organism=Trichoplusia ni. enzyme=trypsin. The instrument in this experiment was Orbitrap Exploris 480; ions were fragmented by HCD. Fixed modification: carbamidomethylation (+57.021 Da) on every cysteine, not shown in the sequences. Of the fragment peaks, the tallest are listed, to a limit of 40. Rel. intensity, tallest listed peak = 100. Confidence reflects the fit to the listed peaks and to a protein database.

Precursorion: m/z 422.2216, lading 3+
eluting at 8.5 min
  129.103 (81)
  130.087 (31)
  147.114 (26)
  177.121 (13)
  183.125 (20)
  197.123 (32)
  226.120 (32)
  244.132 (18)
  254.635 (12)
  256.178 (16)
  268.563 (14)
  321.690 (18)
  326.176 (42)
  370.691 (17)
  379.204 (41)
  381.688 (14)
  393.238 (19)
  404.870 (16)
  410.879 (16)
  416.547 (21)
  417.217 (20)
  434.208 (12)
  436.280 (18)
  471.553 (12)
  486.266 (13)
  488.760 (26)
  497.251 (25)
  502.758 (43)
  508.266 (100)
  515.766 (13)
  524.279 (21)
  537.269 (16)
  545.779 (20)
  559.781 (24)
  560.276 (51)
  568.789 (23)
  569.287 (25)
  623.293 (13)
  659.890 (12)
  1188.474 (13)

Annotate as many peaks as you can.
508.266	b4
129.103	y1-H2O
502.758	b8²⁺
379.204	y6²⁺
197.123	b3²⁺
226.120	PQ internal
130.087	y1-NH3
147.114	y1
497.251	DRPQ internal
559.781	b9²⁺
416.547	prec-NH3³⁺
545.779	y9-H2O²⁺
393.238	b3
244.132	y2-NH3
321.690	y5²⁺
370.691	y6-NH3²⁺
256.178	b2
381.688	b6-NH3²⁺
623.293	b5
486.266	y4
254.635	b4²⁺

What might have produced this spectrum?
RVHDDRPQNK (0.99)